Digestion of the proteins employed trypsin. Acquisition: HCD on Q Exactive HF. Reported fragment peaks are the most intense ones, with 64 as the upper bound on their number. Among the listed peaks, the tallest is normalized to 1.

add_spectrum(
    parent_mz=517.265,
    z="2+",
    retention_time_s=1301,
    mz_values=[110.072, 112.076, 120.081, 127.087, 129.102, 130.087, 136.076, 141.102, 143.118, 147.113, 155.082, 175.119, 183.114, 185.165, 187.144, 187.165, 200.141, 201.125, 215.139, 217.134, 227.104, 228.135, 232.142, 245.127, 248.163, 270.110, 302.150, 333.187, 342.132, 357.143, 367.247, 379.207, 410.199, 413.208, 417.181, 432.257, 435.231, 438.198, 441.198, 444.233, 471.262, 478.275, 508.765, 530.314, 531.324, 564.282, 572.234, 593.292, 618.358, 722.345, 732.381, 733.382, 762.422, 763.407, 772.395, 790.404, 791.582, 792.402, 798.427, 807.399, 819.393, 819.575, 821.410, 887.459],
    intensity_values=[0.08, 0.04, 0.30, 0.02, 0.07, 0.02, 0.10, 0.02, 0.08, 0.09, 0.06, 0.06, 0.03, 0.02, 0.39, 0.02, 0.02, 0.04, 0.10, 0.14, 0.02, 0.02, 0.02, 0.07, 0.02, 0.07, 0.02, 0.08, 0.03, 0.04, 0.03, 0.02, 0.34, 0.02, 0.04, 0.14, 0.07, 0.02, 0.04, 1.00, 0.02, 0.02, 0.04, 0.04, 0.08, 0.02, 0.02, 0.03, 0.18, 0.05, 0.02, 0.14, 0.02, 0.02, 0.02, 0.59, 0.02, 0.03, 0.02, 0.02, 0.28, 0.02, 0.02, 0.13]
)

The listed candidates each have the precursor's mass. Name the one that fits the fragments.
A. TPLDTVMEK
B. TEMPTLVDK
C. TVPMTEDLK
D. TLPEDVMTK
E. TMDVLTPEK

D.

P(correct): 99%
Peak identities:
187.144: a2
410.199: y7²⁺
819.393: y7
215.139: b2
147.113: y1
129.102: y1-H2O
722.345: y6
441.198: int PEDV
593.292: y5
342.132: int PED
248.163: y2
478.275: y4
130.087: y1-NH3
379.207: y3